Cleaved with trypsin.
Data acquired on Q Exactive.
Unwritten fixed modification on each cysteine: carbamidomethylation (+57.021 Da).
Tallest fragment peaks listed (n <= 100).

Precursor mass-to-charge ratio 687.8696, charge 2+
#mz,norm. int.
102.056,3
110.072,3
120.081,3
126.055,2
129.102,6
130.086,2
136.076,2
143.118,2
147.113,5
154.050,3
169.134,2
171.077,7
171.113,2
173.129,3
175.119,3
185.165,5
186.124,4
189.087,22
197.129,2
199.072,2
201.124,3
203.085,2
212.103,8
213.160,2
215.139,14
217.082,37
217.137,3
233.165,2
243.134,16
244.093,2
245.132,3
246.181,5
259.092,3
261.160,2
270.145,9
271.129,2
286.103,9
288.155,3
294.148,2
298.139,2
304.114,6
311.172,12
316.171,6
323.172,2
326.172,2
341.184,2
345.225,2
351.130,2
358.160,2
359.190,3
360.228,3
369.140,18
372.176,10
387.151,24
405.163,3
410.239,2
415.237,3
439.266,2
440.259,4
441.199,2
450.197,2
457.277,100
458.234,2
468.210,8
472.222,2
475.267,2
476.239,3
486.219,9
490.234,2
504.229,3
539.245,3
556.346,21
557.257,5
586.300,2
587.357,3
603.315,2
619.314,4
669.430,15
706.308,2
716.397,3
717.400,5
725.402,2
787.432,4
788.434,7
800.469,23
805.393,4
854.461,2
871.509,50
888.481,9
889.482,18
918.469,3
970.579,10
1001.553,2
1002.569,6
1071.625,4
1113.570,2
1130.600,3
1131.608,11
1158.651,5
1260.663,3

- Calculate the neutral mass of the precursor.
  Evaluating 2 × (m/z − 1.00728) gives 1373.725 Da.

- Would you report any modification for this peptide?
  None.

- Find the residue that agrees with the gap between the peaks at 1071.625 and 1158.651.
  It works out to 87.026, which fits serine (S) (residue mass 87.032).

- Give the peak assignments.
  457.28: y4 | 871.51: y8 | 217.08: b2 | 387.15: b4-H2O | 800.47: y7 | 189.09: a2 | 556.35: y5 | 669.43: y6 | 311.17: int(VPN) | 970.58: y9 | 286.10: b3-H2O | 486.22: b5-H2O | 270.15: int(STV-H2O) | 212.10: int(PN) | 129.10: y1-H2O | 316.17: int(AMI) | 304.11: b3 | 185.17: int(IV-CO) | 557.26: b6-H2O | 1158.65: y11 | 246.18: y2 | 147.11: y1 | 1071.63: y10 | 405.16: b4 | 918.47: b9 | 415.24: int(VAMI) | 476.24: a5 | 217.14: int(MI-CO) | 359.19: int(STVA) | 504.23: b5 | 173.13: int(TV-CO) | 288.16: int(STV) | 102.06: imm(E) | 360.23: y3 | 245.13: int(MI) | 201.12: int(TV) | 197.13: int(VP) | 199.07: b2-H2O | 171.11: int(VA) | 203.09: int(AM) | 169.13: int(VP-CO) | 410.24: int(VPNV) | 130.09: y1-NH3 | 439.27: y4-H2O | 213.16: int(IV) | 143.12: int(VA-CO) | 706.31: b7

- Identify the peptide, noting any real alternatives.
  SESTVAMIVPNVK [99%]
Probable second peptide in the scan: IEEITAEIEVAR (2+), giving 175.12: y1 | 243.13: b2 | 345.23: y3 | 372.18: b3 | 586.30: b5 | 587.36: y5 | 716.40: y6 | 787.43: y7 | 888.48: y8 | 1001.55: y9 | 1130.60: y10